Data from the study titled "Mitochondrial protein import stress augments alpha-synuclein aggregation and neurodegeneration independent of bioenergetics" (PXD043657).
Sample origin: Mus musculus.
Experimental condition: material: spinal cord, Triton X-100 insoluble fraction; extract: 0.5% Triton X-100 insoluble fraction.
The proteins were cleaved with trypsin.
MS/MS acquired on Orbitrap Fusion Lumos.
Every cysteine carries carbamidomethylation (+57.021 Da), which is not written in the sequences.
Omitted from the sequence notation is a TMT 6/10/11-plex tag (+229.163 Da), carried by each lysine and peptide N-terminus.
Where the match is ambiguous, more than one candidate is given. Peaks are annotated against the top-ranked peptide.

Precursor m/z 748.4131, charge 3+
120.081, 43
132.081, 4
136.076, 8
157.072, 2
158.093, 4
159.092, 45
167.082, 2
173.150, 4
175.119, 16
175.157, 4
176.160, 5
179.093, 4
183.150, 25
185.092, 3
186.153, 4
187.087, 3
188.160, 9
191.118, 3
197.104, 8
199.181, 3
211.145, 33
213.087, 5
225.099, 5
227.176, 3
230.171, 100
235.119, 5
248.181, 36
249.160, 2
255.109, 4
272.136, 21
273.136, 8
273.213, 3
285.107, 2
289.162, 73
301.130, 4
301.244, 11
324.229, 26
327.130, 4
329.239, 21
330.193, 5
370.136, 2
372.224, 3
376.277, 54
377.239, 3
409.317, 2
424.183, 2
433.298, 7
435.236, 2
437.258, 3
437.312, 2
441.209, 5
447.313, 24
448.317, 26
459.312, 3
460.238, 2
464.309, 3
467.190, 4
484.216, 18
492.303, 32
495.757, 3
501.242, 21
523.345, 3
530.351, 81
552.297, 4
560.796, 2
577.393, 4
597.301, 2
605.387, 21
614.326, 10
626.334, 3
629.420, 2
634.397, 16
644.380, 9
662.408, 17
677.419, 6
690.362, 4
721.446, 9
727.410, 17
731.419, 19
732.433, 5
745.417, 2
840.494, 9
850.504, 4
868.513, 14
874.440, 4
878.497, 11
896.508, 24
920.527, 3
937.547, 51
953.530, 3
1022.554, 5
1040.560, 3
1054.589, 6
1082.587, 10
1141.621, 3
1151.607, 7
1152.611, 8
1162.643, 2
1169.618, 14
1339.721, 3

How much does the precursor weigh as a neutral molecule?
2242.217 Da. Working: subtract the proton mass 1.00728 from the m/z, then multiply by 3.

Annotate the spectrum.
y1 175.12
y2 289.16
y4 501.24
y5 614.33
y6 727.41
y7 840.49
y8 937.55
b1 329.24
b2 492.30
b3 605.39
b4 662.41
b6 896.51
b7 1082.59
b8 1169.62
b14++ 920.53
y1-NH3 158.09
y2-NH3 272.14
y4-NH3 484.22
y5-NH3 597.30
b6-H2O 878.50
b8-H2O 1151.61
a1 301.24
a2 464.31
a3 577.39
a6 868.51
a7 1054.59
a8 1141.62
PL-CO internal 183.15
PD-CO internal 185.09
SH-CO internal 197.10
LL-CO internal 199.18
PL internal 211.15
PD internal 213.09
SH internal 225.10
LL internal 227.18
HP internal 235.12
PLL internal 324.23
PDN internal 327.13
SHPL internal 435.24
PLLI internal 437.31
imm. F 120.08
imm. Y 136.08
imm. W 159.09
tag ion 230.17
b8-H2O isotope 1152.61

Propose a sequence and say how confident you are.
VYIGSFWSHPLLIPDNR, confident, 99%